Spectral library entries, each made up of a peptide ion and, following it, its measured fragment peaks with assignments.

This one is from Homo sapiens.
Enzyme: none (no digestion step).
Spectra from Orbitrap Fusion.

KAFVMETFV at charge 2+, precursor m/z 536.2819
84.043,0.05 Imm-E-H2O|84.081,0.13 Imm-K-NH3|86.096,0.23|91.057,0.03|102.055,0.02 Imm-E|110.071,0.04|118.086,0.12 y1|120.081,0.37 Imm-F|
129.102,0.13|132.102,0.05|136.076,0.07|149.045,0.06|157.097,0.03|167.055,0.18|173.477,0.02|173.486,0.06|
197.129,0.02|200.139,0.02 b2|215.139,0.14|221.084,0.02|221.129,0.03|223.064,0.03|225.043,0.03|239.095,0.08|
243.134,0.02|249.124,0.02|265.155,0.07 y2|270.182,0.02|281.052,0.06|283.032,0.02|299.062,1.00|344.977,0.12|
359.029,0.12|415.037,0.21|418.281,0.02 a4|433.050,0.02|446.277,0.06 b4|463.744,0.02|477.741,0.03 b8(2+)|503.108,0.30|
519.140,0.30|577.317,0.06 b5|594.233,0.02|604.365,0.03|604.507,0.03|626.283,0.02 y5|631.237,0.02|639.322,0.02|
688.387,0.03|706.361,0.06 b6|789.397,0.13 b7-H2O|801.470,0.05|807.407,0.28 b7|856.360,0.07|914.447,0.03|914.552,0.12|
936.465,0.17 b8-H2O|939.553,0.05|952.781,0.02|954.475,0.38 b8|1053.551,0.03|1068.402,0.05|1070.644,0.10|1071.815,0.23
ID confidence: 99%

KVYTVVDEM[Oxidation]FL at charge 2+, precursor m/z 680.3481
120.080,0.15 Imm-F|129.102,0.05|132.102,0.01 y1|136.075,0.02 Imm-Y|173.128,0.01|173.483,0.04|183.149,0.02|213.087,0.01|
245.076,0.01|247.108,0.01|277.085,0.01|279.170,0.05 y2|346.176,0.02|373.224,0.01 b3-H2O|374.101,0.01 internal DEM[Oxidation]-H2O|391.234,0.02 b3|
392.113,0.03 internal DEM[Oxidation]|426.204,0.01 y3|491.179,0.02 internal VDEM[Oxidation]|539.179,0.01 internal DEM[Oxidation]F|541.265,0.03 b9(2+)|563.356,0.01 a5|573.340,0.01 b5-H2O|591.350,0.11 b5|
597.544,0.07|597.746,0.10|597.946,0.06|598.146,0.03|650.647,0.01|653.453,0.02|661.959,0.01|670.276,0.06 y5|
672.409,0.01 b6-H2O|685.094,0.02|688.433,0.01|690.418,0.13 b6|692.380,0.01|693.082,0.01|731.769,0.01|734.374,0.01|
769.344,0.06 y6|797.092,0.01|805.445,0.07 b7|821.130,0.02|827.436,0.02|868.415,0.02 y7|897.433,0.01|934.486,0.06 b8|
969.459,0.02 y8|1017.525,0.01 b9-CH4SO|1068.517,0.02|1081.523,0.15 b9|1200.594,0.04 a10|1228.594,0.13 b10|1295.693,0.03|1341.680,0.06|
1359.687,1.00 parent
ID confidence: 99%

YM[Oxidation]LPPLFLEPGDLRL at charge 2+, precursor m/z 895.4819
136.075,0.01 Imm-Y|173.479,0.07|173.489,0.02|183.150,0.01|230.081,0.04|308.198,0.02 internal LPP|311.106,0.03 b2|401.287,0.04 y3|
424.191,0.02 b3|568.349,0.02 internal PPLFL|568.457,0.01|576.280,0.02|670.389,0.04 y6|683.891,0.07 y12(2+)|731.380,0.01 b6|799.429,0.01 y7|
865.529,0.02|866.913,0.01|878.443,0.02 b7|912.513,0.03 y8|947.503,0.01|1059.581,0.04 y9|1068.965,0.02|1269.722,0.02 y11|
1282.612,0.02|1357.712,0.02|1366.777,0.11 y12|1479.860,0.03 y13|1789.954,1.00 parent
ID confidence: 99%

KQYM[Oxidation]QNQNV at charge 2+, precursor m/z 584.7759
84.044,0.01 Imm-Q-NH3|84.081,0.03 Imm-K-NH3|101.071,0.02 Imm-Q|110.071,0.02|129.102,0.04|156.807,0.01|157.892,0.01|172.892,0.01|
173.480,0.06|173.489,0.01|188.098,0.01|204.457,0.01|232.129,0.06 y2|257.159,0.02 b2|259.333,0.02|373.379,0.02|
420.226,0.03 b3|469.217,0.02 b7(2+)|475.265,0.02|503.261,0.02 b4-CH4SO|511.639,0.02|517.722,0.03 b8-NH3(2+)|526.731,0.02|566.200,0.03|
567.258,0.05 b4|575.771,0.05 parent-H2O(2+)|576.263,0.14 parent-NH3(2+)|809.361,0.06 b6|937.307,0.03|937.418,0.17 b7|1051.462,0.14 b8|1052.451,0.03|
1168.542,1.00 parent|1168.662,0.15
ID confidence: 99%